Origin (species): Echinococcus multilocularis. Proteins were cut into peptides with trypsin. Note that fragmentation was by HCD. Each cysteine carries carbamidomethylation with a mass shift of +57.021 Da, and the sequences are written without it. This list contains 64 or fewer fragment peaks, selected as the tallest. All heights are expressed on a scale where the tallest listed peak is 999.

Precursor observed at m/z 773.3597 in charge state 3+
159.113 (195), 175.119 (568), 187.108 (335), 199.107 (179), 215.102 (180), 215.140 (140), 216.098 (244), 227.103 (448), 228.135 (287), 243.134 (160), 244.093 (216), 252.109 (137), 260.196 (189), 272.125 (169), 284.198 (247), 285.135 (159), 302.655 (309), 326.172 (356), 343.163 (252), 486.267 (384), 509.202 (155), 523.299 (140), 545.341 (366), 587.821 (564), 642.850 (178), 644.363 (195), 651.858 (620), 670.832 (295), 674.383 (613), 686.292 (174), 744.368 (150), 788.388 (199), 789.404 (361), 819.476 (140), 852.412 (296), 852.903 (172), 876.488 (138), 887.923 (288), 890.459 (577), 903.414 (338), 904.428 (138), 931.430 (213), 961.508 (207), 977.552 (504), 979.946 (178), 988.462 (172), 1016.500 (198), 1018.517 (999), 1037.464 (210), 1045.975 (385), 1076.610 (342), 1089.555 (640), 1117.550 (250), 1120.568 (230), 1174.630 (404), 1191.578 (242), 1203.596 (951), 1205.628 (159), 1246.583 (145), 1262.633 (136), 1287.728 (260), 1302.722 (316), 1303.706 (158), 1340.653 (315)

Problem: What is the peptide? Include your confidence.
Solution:
- AGVN[Deamidated]NSASEFHNAGATDESALVR - 95%

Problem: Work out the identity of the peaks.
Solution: y10 = 1018.517 | y12 = 1203.596 | y11 = 1089.555 | y6 = 674.383 | y8 = 890.459 | y1 = 175.119 | y20²⁺ = 1045.975 | y5 = 545.341 | y7 = 789.404 | internal VN[Deamidated]-CO = 187.108 | y13 = 1340.653 | y16²⁺ = 852.412 | y13²⁺ = 670.832 | y17²⁺ = 887.923 | b3 = 228.135 | b4 = 343.163 | internal ALV = 284.198 | y18²⁺ = 931.430 | y20-NH3²⁺ = 1037.464 | internal VN[Deamidated] = 215.102 | y19-NH3²⁺ = 979.946 | y19²⁺ = 988.462 | internal GVN[Deamidated] = 272.125 | internal FH = 285.135 | y14²⁺ = 744.368 | internal HN = 252.109

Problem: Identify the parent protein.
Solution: Hydroxymethylglutaryl-CoA synthase (EmuJ_000283100, A0A068XUR4), residues 295 to 317.

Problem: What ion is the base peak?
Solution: The annotation at m/z 1018.517 is y10, which stands for the last 10 residues (GATDESALVR), charge 1+.

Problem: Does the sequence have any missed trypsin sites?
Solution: No.